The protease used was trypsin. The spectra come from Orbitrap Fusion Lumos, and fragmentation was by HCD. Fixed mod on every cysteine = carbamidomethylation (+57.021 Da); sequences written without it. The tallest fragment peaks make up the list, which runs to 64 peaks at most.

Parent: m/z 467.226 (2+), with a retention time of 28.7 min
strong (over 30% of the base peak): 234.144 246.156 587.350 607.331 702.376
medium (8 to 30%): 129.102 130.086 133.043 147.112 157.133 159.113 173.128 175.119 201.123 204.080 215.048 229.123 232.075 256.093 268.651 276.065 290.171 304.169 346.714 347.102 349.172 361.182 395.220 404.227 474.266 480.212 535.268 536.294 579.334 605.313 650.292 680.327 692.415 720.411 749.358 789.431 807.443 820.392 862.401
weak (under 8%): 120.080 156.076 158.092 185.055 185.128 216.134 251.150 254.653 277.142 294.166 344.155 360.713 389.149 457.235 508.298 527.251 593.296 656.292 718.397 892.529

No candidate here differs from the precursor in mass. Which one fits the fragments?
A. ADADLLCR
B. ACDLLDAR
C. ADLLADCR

The answer is B, ACDLLDAR.

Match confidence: 99%
Peak identities: imm(C(cam)) (133.04) | y1-17 (158.09) | y1 (175.12) | a2 (204.08) | y4-17(2+) (229.12) | b2 (232.08) | y2 (246.16) | y3-17 (344.16) | b3 (347.10) | y3 (361.18) | internal-CDL (389.15) | y4-17 (457.24) | y4 (474.27) | y5 (587.35) | y6 (702.38) | y7 (862.40)